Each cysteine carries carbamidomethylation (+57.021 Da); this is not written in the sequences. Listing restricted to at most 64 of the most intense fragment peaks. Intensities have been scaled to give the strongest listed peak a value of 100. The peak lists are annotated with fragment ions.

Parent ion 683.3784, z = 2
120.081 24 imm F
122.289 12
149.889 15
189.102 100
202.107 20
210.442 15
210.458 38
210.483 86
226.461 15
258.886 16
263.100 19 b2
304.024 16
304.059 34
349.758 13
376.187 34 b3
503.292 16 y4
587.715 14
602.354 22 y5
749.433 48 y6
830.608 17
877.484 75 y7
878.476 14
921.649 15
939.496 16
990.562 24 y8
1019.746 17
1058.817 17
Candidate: FDLLQFVNLTR (99%)
PTMs: none | Theoretical neutral mass: 1364.7452 Da | Bond coverage: 6 of 10 | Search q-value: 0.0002 | Protein's organism: Toxoplasma gondii | Precursor neutral mass: 1364.742 Da | Residues the ladder does not order: F1-D2, N8-R11

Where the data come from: The sample was sourced from Toxoplasma gondii. Protease for the digest: trypsin. Instrument: Q Exactive HF.